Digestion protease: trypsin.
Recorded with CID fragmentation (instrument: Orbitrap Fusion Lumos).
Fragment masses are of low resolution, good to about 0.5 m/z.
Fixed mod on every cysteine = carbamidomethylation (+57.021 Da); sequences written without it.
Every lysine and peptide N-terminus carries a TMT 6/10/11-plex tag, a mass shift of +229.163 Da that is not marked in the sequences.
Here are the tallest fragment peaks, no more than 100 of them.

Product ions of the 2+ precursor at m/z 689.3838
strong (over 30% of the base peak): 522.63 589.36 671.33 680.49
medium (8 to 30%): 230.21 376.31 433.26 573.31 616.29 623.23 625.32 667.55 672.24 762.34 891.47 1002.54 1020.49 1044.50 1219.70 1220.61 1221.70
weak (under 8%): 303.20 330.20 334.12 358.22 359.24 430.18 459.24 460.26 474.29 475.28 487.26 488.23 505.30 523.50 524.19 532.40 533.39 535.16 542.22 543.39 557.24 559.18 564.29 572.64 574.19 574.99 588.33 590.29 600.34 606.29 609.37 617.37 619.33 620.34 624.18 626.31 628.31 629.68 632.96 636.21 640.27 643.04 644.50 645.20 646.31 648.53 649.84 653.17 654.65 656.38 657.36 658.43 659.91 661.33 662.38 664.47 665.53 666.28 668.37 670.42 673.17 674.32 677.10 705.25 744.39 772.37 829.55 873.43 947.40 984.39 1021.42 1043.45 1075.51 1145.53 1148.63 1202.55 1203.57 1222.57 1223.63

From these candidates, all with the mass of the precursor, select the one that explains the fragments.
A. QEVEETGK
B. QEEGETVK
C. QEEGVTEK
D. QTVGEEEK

The answer is C.

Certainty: 99%
Peak identities: 330.20 (a1), 376.31 (y1), 505.30 (y2), 589.36 (y3-NH3), 590.29 (y3-NH3 isotope), 606.29 (y3), 616.29 (b3), 617.37 (b3 isotope), 680.49 (prec-H2O++), 762.34 (y5), 772.37 (b5), 891.47 (y6), 984.39 (b7-H2O), 1002.54 (b7), 1020.49 (y7), 1021.42 (y7 isotope)